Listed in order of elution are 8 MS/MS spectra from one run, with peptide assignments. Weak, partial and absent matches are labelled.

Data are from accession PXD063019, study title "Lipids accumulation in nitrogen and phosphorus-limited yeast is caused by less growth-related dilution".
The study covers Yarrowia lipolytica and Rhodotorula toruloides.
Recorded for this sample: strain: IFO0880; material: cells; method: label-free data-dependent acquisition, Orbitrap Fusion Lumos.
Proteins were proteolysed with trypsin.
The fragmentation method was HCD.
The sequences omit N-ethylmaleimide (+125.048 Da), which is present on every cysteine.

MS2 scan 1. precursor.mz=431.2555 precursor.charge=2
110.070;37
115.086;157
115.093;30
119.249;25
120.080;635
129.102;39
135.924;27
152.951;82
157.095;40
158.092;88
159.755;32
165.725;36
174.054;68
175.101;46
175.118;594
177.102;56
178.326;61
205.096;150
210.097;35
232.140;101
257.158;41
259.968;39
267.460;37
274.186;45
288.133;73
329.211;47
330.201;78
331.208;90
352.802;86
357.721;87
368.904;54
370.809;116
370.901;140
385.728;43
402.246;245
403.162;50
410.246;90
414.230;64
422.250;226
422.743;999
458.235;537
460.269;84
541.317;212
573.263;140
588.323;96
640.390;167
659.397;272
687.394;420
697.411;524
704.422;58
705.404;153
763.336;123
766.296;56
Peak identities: y1 (175.118), y2 (274.186), y3 (331.208), y4 (402.246), y6^2 (329.211), y7^2 (357.721), b2 (205.096), b4 (460.269), b6 (588.323), b7 (687.394), y1-17 (158.092), y2-17 (257.158), y5-17 (541.317), y6-17 (640.390), y7-17 (697.411), a2 (177.102), a7 (659.397), p-18^2 (422.250), p-17^2 (422.743), int. GV-28 (129.102), int. GV (157.095), imm F (120.080)
Ranked matches:
1. FGVRAGVR	good, 90%
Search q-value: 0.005

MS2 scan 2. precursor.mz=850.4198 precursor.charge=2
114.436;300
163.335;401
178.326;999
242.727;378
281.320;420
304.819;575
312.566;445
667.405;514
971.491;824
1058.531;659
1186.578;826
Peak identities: y9 (971.491), y10 (1058.531), y11 (1186.578)
Ranked matches:
1. GAASQVQSPSVQAEQGR	tentative, 60%

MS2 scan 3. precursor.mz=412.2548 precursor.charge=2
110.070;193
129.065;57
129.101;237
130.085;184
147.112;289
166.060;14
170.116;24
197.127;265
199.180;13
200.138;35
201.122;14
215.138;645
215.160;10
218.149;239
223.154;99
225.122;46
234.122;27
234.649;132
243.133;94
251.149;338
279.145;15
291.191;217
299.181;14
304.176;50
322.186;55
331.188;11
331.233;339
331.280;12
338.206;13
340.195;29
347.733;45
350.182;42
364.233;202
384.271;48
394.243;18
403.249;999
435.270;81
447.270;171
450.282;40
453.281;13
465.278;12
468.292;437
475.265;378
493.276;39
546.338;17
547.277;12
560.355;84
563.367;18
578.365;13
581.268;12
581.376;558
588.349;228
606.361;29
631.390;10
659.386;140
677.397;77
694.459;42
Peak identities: y1 (147.112), y2 (218.149), y3 (331.233), y4 (468.292), y4^2 (234.649), y5 (581.376), y5^2 (291.191), y6 (694.459), y6^2 (347.733), b2 (243.133), b4 (493.276), b5 (606.361), b6 (677.397), y1-18 (129.101), y1-17 (130.085), y2-18 (200.138), y2-17 (201.122), y4-18 (450.282), b2-18 (225.122), b3-18 (338.206), b4-18 (475.265), b5-18 (588.349), b6-18 (659.386), a2 (215.138), a4 (465.278), a5 (578.365), p-18^2 (403.249), int. LH-28 (223.154), int. LH (251.149), int. HLA (322.186), int. ILH (364.233), int. LHLA (435.270), imm H (110.070)
Ranked matches:
1. EILHLAK	good, 95%
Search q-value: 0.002

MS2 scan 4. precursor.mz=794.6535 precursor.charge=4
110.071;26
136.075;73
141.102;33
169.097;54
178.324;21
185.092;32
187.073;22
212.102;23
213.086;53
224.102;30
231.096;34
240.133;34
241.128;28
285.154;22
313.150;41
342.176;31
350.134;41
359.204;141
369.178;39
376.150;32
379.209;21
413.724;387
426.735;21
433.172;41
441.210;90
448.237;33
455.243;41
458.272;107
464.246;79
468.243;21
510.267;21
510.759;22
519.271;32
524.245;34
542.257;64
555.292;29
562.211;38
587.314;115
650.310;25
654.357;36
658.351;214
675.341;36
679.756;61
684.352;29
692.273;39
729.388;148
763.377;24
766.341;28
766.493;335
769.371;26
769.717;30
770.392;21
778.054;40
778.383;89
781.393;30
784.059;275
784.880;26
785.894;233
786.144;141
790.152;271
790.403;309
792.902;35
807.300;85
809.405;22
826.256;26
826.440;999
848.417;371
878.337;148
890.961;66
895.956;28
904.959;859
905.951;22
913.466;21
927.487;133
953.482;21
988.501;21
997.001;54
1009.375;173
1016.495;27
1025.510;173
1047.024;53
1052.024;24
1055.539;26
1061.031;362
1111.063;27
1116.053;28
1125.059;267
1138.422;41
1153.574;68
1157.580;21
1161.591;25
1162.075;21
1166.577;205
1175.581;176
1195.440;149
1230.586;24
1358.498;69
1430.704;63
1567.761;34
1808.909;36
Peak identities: nothing assigned
Ranked matches: none found

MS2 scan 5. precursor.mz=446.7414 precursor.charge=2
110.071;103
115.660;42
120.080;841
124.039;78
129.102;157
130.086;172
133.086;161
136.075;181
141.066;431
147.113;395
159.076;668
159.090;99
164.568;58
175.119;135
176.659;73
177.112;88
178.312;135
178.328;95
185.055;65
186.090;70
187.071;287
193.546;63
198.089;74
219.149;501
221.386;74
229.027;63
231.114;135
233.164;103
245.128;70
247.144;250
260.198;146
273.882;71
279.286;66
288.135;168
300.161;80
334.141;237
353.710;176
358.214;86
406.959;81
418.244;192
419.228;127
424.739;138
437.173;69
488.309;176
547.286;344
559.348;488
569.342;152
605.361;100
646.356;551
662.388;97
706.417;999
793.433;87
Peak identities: y1 (147.113), y2 (260.198), y4 (488.309), y5 (559.348), y6 (706.417), y6^2 (353.710), b2 (187.071), b3 (334.141), y1-18 (129.102), y1-17 (130.086), a2 (159.076), imm F (120.080)
Ranked matches:
1. GEFADLIK	fair, 70%

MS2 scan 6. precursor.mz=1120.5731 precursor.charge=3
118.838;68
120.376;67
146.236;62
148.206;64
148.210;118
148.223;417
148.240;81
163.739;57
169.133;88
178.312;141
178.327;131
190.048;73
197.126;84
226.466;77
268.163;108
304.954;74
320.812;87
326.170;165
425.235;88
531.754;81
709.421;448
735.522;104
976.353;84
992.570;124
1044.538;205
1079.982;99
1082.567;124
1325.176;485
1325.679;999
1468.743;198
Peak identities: y7 (709.421), y10 (992.570), y22^2 (1082.567), y27^2 (1325.176), y32^3 (1044.538), b3 (326.170), b4 (425.235), int. PVA (268.163), y27^2+i (1325.679)
Ranked matches:
1. DLPVASQPESTASPAPHPAEVSAQPSVPPALPSK	tentative, 60%

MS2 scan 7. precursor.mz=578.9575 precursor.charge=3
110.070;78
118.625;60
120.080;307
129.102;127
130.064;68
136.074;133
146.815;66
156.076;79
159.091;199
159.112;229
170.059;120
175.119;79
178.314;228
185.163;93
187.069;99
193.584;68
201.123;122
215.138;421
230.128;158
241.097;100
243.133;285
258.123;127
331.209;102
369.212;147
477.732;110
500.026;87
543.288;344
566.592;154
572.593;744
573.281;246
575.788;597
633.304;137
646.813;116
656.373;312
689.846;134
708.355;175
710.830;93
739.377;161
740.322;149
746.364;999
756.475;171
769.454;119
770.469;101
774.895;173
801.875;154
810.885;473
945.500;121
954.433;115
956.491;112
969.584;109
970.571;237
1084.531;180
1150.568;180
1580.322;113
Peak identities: y1 (175.119), y5 (740.322), y7 (954.433), y7^2 (477.732), y9 (1150.568), y9^2 (575.788), y10^2 (633.304), y11^2 (689.846), y12^2 (739.377), y13^2 (774.895), b2 (258.123), a2 (230.128), p-17^3 (573.281), imm H (110.070), imm W (159.091)
Ranked matches:
1. WAVIDPVTIHCAER	firm, 99%
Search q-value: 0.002

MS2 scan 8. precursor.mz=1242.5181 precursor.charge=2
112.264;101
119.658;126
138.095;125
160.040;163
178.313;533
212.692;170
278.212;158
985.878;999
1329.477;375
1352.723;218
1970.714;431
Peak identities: y9 (1329.477), y16 (1970.714), y16^2 (985.878)
Ranked matches:
1. LGTIEPDGSADVYCYACDDAR	tentative, 50%